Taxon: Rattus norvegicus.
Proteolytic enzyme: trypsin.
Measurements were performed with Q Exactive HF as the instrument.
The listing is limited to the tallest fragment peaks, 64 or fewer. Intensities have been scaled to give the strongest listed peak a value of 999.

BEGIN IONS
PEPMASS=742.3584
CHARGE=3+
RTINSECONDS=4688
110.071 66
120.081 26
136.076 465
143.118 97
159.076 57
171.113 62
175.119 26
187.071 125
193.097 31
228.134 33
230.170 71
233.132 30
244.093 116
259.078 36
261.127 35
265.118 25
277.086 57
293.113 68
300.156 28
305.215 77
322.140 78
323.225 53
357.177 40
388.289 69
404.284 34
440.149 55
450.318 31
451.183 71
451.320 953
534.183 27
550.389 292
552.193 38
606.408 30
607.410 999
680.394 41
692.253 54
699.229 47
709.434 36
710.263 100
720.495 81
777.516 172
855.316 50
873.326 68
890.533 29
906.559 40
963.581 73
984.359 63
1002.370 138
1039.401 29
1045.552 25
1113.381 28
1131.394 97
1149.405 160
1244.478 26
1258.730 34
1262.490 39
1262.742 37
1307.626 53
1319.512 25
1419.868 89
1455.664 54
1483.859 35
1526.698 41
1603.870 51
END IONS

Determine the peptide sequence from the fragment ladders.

Neutral mass 2224.053 Da (precursor m/z 742.3584, 3+).

y-ion ladder, read starting at the C-terminus, from H2O plus a proton (19.018):
y1 451.320: +432.302 = K(+304.21)
y2 550.389: +99.069 = V
y3 607.410: +57.021 = G
y4 720.495: +113.085 = L/I
y5 777.516: +57.021 = G
y6 906.559: +129.043 = E
y7 963.581: +57.022 = G
Final y -> MH+: 1261.48 = an unassigned stretch

We read the b series from the N-terminus, starting from a proton (1.007):
b2 159.076: +158.069 = tentatively A + S, or G + T, order unknown
b3 322.140: +163.064 = Y
b4 451.183: +129.043 = E
b 710.263: +259.080 = tentatively C(+57.02) + V, or M + Q, order unknown
b 873.326: +163.063 = Y
b 1002.370: +129.044 = E
b 1149.405: +147.035 = M(+15.99)
b 1262.490: +113.085 = L/I
b 1319.512: +57.022 = G

These steps get as far as [gap 158.069]YE[gap 259.080]YEM[Oxidation]LGEGLGVK[TMTpro], leaving the gaps open. L is written for L/I.

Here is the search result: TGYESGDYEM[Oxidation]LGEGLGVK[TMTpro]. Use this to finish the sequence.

Gap 158.069 -> TG (158.069)
Gap 259.080 -> SGD (259.080)
Its calculated mass is 2224.053 Da, and the precursor gives 2224.053.

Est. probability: 99%
Marked peaks: 136.076 = Y immonium; 143.118 = internal-LG-CO; 159.076 = b2; 171.113 = internal-LG; 187.071 = internal-GE; 228.134 = internal-GLG; 233.132 = internal-M[Oxidation]L-CO; 244.093 = internal-GEG; 261.127 = internal-M[Oxidation]L; 265.118 = internal-YE-CO; 277.086 = internal-EM[Oxidation]; 293.113 = internal-YE; 300.156 = internal-LGE; 305.215 = intact tag; 322.140 = b3; 357.177 = internal-LGEG; 440.149 = internal-YEM[Oxidation]; 451.183 = b4; 451.320 = y1; 550.389 = y2; 607.410 = y3; 692.253 = b7-H2O; 710.263 = b7; 720.495 = y4; 777.516 = y5; 855.316 = b8-H2O; 873.326 = b8; 906.559 = y6; 963.581 = y7; 984.359 = b9-H2O; 1002.370 = b9; 1131.394 = b10-H2O; 1149.405 = b10; 1244.478 = b11-H2O; 1262.490 = b11; 1319.512 = b12